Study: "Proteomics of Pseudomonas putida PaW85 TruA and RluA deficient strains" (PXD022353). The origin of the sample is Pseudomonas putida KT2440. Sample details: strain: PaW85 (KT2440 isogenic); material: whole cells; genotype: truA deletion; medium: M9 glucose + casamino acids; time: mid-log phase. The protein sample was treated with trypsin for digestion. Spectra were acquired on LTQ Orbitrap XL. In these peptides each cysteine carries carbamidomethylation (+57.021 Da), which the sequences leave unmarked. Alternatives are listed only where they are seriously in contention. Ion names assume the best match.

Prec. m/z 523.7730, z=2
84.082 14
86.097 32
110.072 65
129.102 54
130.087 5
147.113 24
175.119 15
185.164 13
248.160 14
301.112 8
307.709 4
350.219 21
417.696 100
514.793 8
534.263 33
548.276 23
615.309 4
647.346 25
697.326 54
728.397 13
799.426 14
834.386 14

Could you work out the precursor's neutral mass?
1045.531 Da, found by subtracting 1.00728 from the m/z and multiplying the difference by 2.

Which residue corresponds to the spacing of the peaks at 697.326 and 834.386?
The step is 137.060; histidine (H) has residue mass 137.059 and matches it.

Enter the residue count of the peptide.
Number of residues: 9.

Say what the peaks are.
  417.696 y7^2+
  110.072 imm. H
  697.326 y6
  534.263 y5
  86.097 imm. L/I
  350.219 b3
  175.119 y1
  834.386 y7
  185.164 a2

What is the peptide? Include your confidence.
VIHYGTSNR
How sure: 0.98

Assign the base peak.
The ion observed at m/z 417.696 is y7^2+. It represents the last 7 residues (HYGTSNR), charge 2+.

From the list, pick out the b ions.
b3.